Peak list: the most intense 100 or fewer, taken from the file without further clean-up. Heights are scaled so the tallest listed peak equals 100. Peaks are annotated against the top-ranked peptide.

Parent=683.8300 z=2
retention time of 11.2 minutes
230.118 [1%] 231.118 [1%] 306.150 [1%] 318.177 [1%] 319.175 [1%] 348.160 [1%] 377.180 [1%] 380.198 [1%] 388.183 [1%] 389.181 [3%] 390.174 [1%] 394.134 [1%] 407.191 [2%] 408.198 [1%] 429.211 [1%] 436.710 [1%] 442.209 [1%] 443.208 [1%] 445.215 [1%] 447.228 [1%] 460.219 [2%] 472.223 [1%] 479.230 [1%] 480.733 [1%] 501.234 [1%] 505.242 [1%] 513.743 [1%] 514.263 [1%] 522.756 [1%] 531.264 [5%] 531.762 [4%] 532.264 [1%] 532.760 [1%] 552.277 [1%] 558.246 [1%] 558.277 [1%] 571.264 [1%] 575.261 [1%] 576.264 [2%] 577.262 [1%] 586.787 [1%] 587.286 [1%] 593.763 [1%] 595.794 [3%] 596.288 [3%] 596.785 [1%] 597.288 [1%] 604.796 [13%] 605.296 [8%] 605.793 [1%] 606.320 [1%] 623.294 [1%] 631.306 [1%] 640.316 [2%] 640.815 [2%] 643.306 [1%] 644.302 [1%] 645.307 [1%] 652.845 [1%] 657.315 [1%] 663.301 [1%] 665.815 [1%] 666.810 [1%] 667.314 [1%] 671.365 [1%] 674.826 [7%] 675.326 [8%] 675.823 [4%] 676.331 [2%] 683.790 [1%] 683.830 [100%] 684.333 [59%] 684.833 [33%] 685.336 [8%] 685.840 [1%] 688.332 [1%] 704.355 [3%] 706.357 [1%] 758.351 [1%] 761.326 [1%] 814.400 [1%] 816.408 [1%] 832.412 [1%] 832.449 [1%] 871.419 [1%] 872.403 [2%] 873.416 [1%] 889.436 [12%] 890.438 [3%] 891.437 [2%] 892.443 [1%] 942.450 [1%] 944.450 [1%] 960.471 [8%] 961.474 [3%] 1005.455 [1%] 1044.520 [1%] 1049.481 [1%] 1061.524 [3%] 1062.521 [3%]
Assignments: 318.177 [y3], 576.264 [y5], 704.355 [y6], 832.412 [y7], 889.436 [y8], 445.215 [y8^2], 960.471 [y9], 480.733 [y9^2], 1061.524 [y10], 531.264 [y10^2], 604.796 [y11^2], 640.316 [y12^2], 407.191 [b4], 663.301 [b7], 1049.481 [b10], 429.211 [y4-18], 558.246 [y5-18], 814.400 [y7-18], 871.419 [y8-18], 872.403 [y8-17], 436.710 [y8-17^2], 942.450 [y9-18], 472.223 [y9-17^2], 522.756 [y10-17^2], 595.794 [y11-18^2], 596.288 [y11-17^2], 631.306 [y12-18^2], 389.181 [b4-18], 460.219 [b5-18], 645.307 [b7-18], 674.826 [p-18^2], 675.326 [p-17^2], 683.830 [p^2], 377.180 [int. FTAG], 408.198 [b4 M+1], 531.762 [y10^2 M+1], 532.264 [y10^2 M+2], 596.785 [y11-17^2 M+1], 597.288 [y11-17^2 M+2], 605.296 [y11^2 M+1], 605.793 [y11^2 M+2], 640.815 [y12^2 M+1], 675.823 [p-17^2 M+1], 684.333 [p^2 M+1], 684.833 [p^2 M+2], 685.336 [p^2 M+3], 890.438 [y8 M+1], 891.437 [y8 M+2], 892.443 [y8 M+3], 961.474 [y9 M+1], 1062.521 [y10 M+1]
Matches:
* SAFTAGQKEENGK (0.99)
PTMs: none | Chemical formula: C57H91N17O22 | Monoisotopic mass: 1365.6525 Da | Mass error: -5.1 ppm | Bond coverage: 9 of 12 | Measured neutral mass: 1365.645 Da | Order not shown by the fragments: N11-K13

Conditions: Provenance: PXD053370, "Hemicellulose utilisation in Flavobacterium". Sample organism: Flavobacterium sp. F52. Digestion was done with trypsin. MS used: Orbitrap Fusion.